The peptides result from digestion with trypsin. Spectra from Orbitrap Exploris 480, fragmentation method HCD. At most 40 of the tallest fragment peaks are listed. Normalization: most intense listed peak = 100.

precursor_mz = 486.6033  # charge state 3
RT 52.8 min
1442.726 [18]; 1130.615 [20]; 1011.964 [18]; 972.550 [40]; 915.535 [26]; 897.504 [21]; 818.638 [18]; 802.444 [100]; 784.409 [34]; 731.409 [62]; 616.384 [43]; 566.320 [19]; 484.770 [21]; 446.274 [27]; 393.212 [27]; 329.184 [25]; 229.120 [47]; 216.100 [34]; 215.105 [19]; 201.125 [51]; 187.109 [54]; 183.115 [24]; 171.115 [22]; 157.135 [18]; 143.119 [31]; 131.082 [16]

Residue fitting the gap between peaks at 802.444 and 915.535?
Gap of 113.091 observed, consistent with residue mass 113.084 for leucine or isoleucine (L/I).

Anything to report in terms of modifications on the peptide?
No reportable modification.

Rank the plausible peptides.
1) LDVSAGLADAELRK - 99%

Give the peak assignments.
143.119: int. GL-CO
171.115: int. GL
187.109: int. VS
201.125: a2
215.105: int. DV
216.100: int. SAG
229.120: b2
329.184: int. SAGL
393.212: y7-NH3++
616.384: y5
731.409: y6
802.444: y7
897.504: y8-H2O
915.535: y8
972.550: y9
1130.615: y11

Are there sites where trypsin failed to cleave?
The count is 1, after R13.

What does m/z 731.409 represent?
For m/z 731.409, the assignment is y6: the last 6 residues (DAELRK), charge 1+.